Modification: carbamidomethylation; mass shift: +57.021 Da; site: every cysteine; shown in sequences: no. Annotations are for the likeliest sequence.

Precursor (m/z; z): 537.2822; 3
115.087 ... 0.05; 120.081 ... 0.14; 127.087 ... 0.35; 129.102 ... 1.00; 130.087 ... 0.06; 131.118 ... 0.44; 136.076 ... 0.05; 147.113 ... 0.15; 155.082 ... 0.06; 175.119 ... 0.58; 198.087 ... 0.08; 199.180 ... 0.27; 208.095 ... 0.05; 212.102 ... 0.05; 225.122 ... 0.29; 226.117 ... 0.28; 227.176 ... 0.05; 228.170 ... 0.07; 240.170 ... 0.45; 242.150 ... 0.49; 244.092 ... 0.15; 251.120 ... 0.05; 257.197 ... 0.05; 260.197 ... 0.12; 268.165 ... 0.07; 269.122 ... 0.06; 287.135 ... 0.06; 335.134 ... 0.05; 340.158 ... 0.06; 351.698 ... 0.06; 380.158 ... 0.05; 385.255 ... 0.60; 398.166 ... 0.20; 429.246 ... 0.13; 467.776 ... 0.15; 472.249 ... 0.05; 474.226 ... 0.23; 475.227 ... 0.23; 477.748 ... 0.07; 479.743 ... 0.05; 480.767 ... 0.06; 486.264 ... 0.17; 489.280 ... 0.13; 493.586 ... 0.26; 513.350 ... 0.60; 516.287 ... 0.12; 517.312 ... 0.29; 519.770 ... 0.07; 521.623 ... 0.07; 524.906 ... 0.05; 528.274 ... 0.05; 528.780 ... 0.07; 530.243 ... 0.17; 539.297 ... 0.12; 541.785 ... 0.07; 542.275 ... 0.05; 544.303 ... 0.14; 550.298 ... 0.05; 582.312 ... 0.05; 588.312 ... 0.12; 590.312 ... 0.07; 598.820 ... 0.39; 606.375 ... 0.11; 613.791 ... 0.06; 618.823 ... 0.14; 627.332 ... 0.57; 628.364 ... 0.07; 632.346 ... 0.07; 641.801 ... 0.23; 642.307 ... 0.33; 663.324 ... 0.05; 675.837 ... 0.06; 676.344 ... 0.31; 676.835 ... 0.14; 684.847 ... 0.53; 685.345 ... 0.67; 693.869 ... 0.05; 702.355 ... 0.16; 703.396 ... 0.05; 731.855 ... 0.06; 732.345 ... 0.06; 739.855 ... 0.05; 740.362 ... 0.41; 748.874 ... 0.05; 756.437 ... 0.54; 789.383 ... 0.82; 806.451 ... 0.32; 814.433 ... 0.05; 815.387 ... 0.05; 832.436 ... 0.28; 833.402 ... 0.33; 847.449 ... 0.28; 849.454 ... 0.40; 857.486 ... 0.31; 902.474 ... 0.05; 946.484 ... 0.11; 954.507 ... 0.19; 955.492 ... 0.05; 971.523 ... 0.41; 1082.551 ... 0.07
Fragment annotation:
175.119: y1
385.255: y3
513.350: y4
756.437: y7
857.486: y8
429.246: y8++
971.523: y9
486.264: y9++
550.298: y10++
598.820: y11++
627.332: y12++
684.847: y13++
748.874: y14++
242.150: b2
954.507: y9-NH3
477.748: y9-NH3++
1082.551: y10-NH3
541.785: y10-NH3++
590.312: y11-NH3++
618.823: y12-NH3++
675.837: y13-H2O++
740.362: y14-NH3++
225.122: b2-NH3
244.092: int GAD
340.158: int PQN
398.166: int QDGP
685.345: y13++ M+1
Putative peptide: IQDGPQNTGADKPLR
Confidence: 0.99
Competing matches: n/a
PTMs: none; Precursor mass error: +1.7 ppm; Explained intensity: 41%; Bonds covered: 11 of 14; Protein: Far upstream element-binding protein 1 (FUBP1, Q96AE4); Protein positions: 222-236; Neutral mass: 1608.825 Da; Order not shown by the fragments: G9-D11, P13-L14

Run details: Source species: Homo sapiens. Conditions of this sample: strain: LoVo. The peptide ions were fragmented by HCD.